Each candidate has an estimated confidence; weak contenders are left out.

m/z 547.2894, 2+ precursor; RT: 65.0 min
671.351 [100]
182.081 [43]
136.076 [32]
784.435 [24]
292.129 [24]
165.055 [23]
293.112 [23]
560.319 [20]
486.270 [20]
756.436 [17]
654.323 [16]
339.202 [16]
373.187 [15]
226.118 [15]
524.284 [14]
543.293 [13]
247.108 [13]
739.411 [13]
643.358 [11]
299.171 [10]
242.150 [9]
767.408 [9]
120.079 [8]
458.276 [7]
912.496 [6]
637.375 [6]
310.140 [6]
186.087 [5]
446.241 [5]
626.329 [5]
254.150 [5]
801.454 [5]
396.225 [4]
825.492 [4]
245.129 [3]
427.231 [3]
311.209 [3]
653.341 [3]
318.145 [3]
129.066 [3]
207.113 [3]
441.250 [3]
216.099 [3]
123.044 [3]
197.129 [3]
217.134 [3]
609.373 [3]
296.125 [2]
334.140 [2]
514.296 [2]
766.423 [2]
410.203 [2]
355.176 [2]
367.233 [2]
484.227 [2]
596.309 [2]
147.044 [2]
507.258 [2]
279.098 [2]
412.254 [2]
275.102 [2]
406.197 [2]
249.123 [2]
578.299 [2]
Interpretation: FPQIGQIQY - 95%
Mass error: +3.5 ppm
Share of listed intensity explained: 76%
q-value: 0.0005
Source protein: Sideroflexin-4 (SFXN4, Q6P4A7)
Assigned peaks: 671.351 -> b6; 182.081 -> y1; 136.076 -> immonium Y; 784.435 -> b7; 292.129 -> y2-H2O; 293.112 -> y2-NH3; 486.270 -> b4; 756.436 -> a7; 654.323 -> b6-NH3; 339.202 -> internal PQI; 373.187 -> b3; 226.118 -> internal PQ; 524.284 -> internal PQIGQ; 543.293 -> b5; 643.358 -> a6; 299.171 -> internal QIG; 242.150 -> internal QI; 767.408 -> b7-NH3; 120.079 -> immonium F; 458.276 -> a4; 912.496 -> b8; 310.140 -> y2; 186.087 -> internal GQ; 396.225 -> internal PQIG; 245.129 -> b2; 427.231 -> internal QIGQ; 653.341 -> b6-H2O; 217.134 -> a2; 766.423 -> b7-H2O; 355.176 -> b3-H2O; 412.254 -> internal IGQI; 406.197 -> y3-NH3

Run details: The sample under study is from Homo sapiens. Sample details: strain: C1R.B*35:01; material: B-lymphoblastoid cells; genotype: transfected with HLA-B*35:01; treatment: uninfected; extract: HLA class I peptides immunopurified with W6/32 antibody; fraction: pool 4. The peptides under study were measured in the absence of a protease digestion step. Instrument = Q Exactive.